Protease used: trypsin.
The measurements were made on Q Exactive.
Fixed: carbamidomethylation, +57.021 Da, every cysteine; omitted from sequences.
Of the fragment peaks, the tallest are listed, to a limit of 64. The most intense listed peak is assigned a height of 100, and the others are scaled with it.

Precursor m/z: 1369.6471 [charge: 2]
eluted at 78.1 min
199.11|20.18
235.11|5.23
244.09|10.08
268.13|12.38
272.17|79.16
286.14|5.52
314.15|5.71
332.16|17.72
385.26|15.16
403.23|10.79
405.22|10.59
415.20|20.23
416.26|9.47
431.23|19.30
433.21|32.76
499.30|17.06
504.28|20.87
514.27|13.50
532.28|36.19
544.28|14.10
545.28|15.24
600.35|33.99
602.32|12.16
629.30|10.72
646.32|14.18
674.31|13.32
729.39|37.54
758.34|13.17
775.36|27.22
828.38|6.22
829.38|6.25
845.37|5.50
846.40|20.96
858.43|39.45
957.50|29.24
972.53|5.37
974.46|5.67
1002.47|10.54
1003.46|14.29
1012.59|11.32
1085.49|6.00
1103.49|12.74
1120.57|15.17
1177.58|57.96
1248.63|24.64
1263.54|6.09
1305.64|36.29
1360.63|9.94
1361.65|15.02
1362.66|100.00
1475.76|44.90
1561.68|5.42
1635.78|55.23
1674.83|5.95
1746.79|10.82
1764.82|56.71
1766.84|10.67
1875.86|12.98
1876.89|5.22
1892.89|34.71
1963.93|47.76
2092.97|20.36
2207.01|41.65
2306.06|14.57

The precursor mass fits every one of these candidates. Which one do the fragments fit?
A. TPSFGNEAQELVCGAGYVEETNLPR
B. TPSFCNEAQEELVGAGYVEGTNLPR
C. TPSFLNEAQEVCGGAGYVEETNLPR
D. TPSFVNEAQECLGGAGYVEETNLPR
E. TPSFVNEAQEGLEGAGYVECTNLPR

Choose D, TPSFVNEAQECLGGAGYVEETNLPR. For the b and y ions, the match counts are 16 for A, 8 for B, 17 for C, 31 for D and 20 for E.

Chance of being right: 99%
Annotation: b(2)+ (199.11); SF internal (235.11); NE internal (244.09); b(3)-H2O+ (268.13); y(2)+ (272.17); b(3)+ (286.14); PSF-H2O internal (314.15); PSF internal (332.16); y(3)+ (385.26); a(4)+ (405.22); b(4)-H2O+ (415.20); PSFV internal (431.23); b(4)+ (433.21); y(4)+ (499.30); a(5)+ (504.28); b(5)-H2O+ (514.27); b(5)+ (532.28); PSFVN internal (545.28); y(5)+ (600.35); b(6)-NH3+ (629.30); b(6)+ (646.32); PSFVNE internal (674.31); y(6)+ (729.39); b(7)-NH3+ (758.34); b(7)+ (775.36); b(8)-H2O+ (828.38); b(8)-NH3+ (829.38); b(8)+ (846.40); y(7)+ (858.43); y(8)+ (957.50); b(9)+ (974.46); b(10)-H2O+ (1085.49); b(10)+ (1103.49); y(9)+ (1120.57); y(10)+ (1177.58); y(11)+ (1248.63); b(11)+ (1263.54); y(12)+ (1305.64); parent-H2O++ (1360.63); y(13)+ (1362.66); y(14)+ (1475.76); b(15)+ (1561.68); y(15)+ (1635.78); y(16)-H2O+ (1746.79); y(16)+ (1764.82); y(17)-NH3+ (1875.86); y(17)+ (1892.89); y(18)+ (1963.93); y(19)+ (2092.97); y(20)+ (2207.01); y(21)+ (2306.06)